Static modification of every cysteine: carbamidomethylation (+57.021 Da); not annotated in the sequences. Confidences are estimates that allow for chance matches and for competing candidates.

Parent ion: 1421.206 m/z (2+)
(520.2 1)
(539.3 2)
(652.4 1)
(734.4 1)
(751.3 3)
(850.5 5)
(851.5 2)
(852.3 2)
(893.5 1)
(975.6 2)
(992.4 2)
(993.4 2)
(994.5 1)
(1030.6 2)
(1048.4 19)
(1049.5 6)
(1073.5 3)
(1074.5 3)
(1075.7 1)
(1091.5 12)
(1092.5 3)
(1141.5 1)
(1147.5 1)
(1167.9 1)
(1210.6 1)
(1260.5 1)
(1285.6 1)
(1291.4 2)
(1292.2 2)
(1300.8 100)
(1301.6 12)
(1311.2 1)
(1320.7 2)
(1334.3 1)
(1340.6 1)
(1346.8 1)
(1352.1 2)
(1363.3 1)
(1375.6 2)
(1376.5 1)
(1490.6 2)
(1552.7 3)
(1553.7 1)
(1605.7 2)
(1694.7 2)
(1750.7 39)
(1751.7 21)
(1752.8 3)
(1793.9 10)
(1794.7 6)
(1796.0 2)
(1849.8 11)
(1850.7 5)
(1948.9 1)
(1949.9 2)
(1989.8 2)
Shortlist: {"IQPPTNELVVPYDDLVPVSEDSSEAK": "high, 90%"}
PTMs: none
Molecular formula: C125H197N29O46
Calculated monoisotopic mass: 2840.3967 Da
Matched intensity: 77%
Bond coverage: 7 of 25
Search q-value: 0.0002
From protein: UTP--glucose-1-phosphate uridylyltransferase (KP509_39G026800, A0A8T2PZY5)
Position in protein: 54-79
Organism: Ceratopteris richardii
Measured neutral mass: 2840.397 Da
Fragment matches:
b5-NH3: 520.2
b9-NH3: 975.6
b9: 992.4
y10: 1048.4
y10+i: 1049.5
b10-H2O: 1073.5
b10-NH3: 1074.5
b10: 1091.5
b10+i: 1092.5
y11: 1147.5
y12: 1260.5
y24²⁺: 1300.8
y13: 1375.6
y13+i: 1376.5
y16: 1750.7
y16+i: 1751.7
b16: 1793.9
b16+i: 1794.7
y17: 1849.8
y17+i: 1850.7

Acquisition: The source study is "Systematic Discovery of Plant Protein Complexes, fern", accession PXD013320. Sample source (organism): Ceratopteris richardii. Digestion enzyme: trypsin. MS used: Orbitrap Fusion. Fragment masses are of low resolution, good to about 0.5 m/z.